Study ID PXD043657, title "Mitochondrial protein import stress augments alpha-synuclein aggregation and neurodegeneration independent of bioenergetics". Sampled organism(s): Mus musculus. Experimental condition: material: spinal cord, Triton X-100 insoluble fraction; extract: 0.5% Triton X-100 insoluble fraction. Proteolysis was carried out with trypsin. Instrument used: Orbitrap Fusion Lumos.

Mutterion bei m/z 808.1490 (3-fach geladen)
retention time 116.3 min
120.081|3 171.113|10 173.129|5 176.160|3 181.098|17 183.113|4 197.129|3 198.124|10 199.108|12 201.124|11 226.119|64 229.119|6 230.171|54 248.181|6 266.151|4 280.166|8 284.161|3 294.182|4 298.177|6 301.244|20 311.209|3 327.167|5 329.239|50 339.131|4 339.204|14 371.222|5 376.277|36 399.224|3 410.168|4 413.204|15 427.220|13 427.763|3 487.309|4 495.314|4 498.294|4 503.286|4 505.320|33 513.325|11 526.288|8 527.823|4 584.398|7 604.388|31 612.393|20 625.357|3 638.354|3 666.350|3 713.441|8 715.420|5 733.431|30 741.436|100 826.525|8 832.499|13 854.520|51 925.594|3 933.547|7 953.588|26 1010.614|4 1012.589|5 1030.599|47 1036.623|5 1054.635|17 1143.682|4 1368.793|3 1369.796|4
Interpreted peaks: {"376.277": "y1 +K[+229.1629]", "505.320": "y2 +E", "604.388": "y3 +V", "733.431": "y4 +E", "832.499": "y5 +V", "933.547": "y6 +T", "1030.599": "y7 +P", "1143.682": "y8 +L", "1368.793": "y10 +PQ", "329.239": "b1 +[+229.1629]-V", "513.325": "b3 +PS", "612.393": "b4 +V", "741.436": "b5 +E", "854.520": "b6 +I", "953.588": "b7 +V", "1054.635": "b8 +T", "487.309": "y2-H2O", "294.182": "y3-NH3++", "715.420": "y4-H2O", "1012.589": "y7-H2O", "495.314": "b3-H2O", "1036.623": "b8-H2O", "301.244": "a1", "584.398": "a4", "713.441": "a5", "826.525": "a6", "925.594": "a7", "171.113": "int. TP-CO", "173.129": "int. VT-CO", "181.098": "int. TP-H2O", "183.113": "int. VT-H2O", "198.124": "int. PQ-CO", "199.108": "int. TP", "201.124": "int. VT", "226.119": "int. PQ", "229.119": "int. VE", "266.151": "int. PSV-H2O", "280.166": "int. VTP-H2O", "284.161": "int. PSV", "298.177": "int. VTP", "327.167": "int. TPQ", "339.204": "int. PQL", "413.204": "int. PSVE", "427.220": "int. PTVE", "526.288": "int. PSVEI", "625.357": "int. PSVEIV", "230.171": "whole tag", "1369.796": "y10 13C"}
Interpretation: [+229.1629]-VPSVEIVTPQLPTVEVEK[+229.1629]
Conf.: 0.99
Elemental formula: C105[13C]8H190N22[15N]2O33; Calculated monoisotopic mass: 2421.4136 Da; Matched intensity: 94%; Backbone bonds with an ion: 15 of 17; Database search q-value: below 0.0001; From protein: Periaxin (Prx, O55103); Taxon: Mus musculus; Precursor neutral mass: 2421.425 Da